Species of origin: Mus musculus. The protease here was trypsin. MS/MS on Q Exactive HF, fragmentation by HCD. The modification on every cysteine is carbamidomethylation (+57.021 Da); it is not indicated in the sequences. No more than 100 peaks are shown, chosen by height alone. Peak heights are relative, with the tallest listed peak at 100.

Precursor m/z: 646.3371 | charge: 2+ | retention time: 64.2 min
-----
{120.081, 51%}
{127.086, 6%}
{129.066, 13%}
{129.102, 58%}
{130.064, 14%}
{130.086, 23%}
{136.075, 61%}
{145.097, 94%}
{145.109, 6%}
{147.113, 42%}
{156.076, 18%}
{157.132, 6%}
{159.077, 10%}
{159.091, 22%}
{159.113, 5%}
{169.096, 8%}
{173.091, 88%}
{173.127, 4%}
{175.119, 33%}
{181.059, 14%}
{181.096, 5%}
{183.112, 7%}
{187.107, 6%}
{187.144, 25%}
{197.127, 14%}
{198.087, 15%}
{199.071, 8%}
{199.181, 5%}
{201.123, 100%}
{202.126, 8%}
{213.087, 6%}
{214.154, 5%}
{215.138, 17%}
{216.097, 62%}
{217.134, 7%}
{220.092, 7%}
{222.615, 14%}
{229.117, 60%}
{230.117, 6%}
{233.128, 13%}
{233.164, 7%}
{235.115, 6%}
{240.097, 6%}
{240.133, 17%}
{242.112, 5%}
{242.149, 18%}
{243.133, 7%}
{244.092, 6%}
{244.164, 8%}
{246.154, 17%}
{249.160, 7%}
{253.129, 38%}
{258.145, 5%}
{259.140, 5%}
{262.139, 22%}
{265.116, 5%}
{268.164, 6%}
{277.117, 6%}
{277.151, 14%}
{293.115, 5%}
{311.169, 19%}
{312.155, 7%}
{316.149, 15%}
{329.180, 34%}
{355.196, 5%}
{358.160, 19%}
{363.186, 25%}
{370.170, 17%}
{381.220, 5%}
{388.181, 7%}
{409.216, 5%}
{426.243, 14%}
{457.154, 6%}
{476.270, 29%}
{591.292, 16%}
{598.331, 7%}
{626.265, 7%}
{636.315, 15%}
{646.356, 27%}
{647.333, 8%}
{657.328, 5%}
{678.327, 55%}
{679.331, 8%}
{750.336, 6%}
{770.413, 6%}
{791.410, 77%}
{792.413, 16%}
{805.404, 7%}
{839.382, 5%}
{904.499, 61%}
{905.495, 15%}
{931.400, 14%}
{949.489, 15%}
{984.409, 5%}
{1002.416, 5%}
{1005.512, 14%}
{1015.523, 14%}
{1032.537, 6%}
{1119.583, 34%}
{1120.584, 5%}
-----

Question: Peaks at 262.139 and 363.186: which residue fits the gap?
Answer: Here the gap is 101.047, a match for threonine (T) with its residue mass of 101.048.

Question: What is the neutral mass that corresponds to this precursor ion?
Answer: Using (m/z − 1.00728) × 2, the mass is 1290.660 Da.

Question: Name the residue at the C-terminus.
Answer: K, that is, lysine.

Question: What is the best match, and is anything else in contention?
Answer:
* TASQLLSDLTDK (confidence 99%)

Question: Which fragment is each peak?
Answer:
  129.102 y1-H2O
  130.086 y1-NH3
  145.097 a2
  147.113 y1
  173.091 b2
  242.112 b3-H2O
  262.139 y2
  311.169 int(SQL-H2O)
  316.149 int(LSD)
  329.180 int(SQL)
  363.186 y3
  370.170 b4-H2O
  388.181 b4
  476.270 y4
  591.292 y5
  678.327 y6
  679.331 y6 isotope
  791.410 y7
  792.413 y7 isotope
  904.499 y8
  905.495 y8 isotope
  1015.523 y9-NH3
  1119.583 y10
  1120.584 y10 isotope

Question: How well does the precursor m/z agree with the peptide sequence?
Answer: The error is -5.5 ppm, given a calculated m/z of 646.3406.

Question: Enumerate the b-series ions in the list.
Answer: b2 and b4.

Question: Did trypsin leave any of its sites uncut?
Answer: Zero missed sites.